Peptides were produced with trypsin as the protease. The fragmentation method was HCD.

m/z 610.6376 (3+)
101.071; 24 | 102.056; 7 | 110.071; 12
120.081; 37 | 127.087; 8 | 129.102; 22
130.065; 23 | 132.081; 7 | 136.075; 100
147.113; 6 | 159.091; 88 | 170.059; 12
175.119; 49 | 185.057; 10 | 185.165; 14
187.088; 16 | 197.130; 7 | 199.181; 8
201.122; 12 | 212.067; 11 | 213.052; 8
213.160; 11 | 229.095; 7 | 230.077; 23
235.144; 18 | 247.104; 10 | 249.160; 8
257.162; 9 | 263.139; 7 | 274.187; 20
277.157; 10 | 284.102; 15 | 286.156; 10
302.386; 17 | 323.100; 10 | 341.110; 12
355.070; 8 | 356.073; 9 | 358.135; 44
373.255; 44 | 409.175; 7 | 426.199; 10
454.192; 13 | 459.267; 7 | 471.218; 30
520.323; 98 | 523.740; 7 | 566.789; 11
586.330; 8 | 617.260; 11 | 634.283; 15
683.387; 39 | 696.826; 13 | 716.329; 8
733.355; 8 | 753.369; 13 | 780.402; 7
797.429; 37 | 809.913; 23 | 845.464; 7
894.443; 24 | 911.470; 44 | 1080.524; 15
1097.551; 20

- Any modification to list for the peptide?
  Modifications to report: none.

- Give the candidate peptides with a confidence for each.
  DNQLYVWNNYFVVR (very high)

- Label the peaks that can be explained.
  101.071  imm. Q
120.081  imm. F
136.075  imm. Y
159.091  imm. W
175.119  y1
212.067  b2-H2O
213.052  b2-NH3
229.095  NN internal
230.077  b2
235.144  YV-CO internal
249.160  LY-CO internal
257.162  y2-NH3
263.139  YV internal
274.187  y2
277.157  LY internal
286.156  VW internal
341.110  b3-NH3
358.135  b3
373.255  y3
454.192  b4-NH3
471.218  b4
520.323  y4
617.260  b5-NH3
634.283  b5
683.387  y5
716.329  b6-NH3
733.355  b6
780.402  y6-NH3
797.429  y6
894.443  y7-NH3
911.470  y7
1080.524  y8-NH3
1097.551  y8

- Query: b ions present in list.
  b2, b3, b4, b5 and b6.